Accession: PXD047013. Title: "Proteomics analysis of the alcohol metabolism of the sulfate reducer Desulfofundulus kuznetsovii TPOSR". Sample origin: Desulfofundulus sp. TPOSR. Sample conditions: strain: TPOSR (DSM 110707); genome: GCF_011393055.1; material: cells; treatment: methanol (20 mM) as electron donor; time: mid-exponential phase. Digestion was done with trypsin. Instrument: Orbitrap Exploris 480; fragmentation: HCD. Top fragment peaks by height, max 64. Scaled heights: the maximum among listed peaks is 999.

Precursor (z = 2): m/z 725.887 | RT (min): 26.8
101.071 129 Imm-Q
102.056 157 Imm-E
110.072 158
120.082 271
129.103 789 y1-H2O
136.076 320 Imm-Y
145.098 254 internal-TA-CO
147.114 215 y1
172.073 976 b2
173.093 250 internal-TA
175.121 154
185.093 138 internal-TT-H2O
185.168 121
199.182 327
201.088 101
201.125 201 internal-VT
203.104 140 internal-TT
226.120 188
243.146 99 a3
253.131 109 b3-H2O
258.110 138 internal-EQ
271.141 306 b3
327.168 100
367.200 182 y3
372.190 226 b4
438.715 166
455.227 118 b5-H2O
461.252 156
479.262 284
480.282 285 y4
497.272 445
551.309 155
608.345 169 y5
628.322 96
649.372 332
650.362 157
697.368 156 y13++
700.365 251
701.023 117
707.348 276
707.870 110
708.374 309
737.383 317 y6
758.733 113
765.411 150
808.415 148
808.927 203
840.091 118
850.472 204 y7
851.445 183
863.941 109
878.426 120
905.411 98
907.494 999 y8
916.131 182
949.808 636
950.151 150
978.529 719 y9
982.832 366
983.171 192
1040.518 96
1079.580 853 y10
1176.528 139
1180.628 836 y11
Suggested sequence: GNVTTAGLEQLGYK
Probability correct: 0.99
Cleavages seen: 12 of 13; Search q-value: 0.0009; Protein: [methyl-Co(III) methanol-specific corrinoid protein]:coenzyme M methyltransferase (SAMN02745219_02139, A0A1M6HX35); Location: 28-41; Residues the ladder does not order: G12-Y13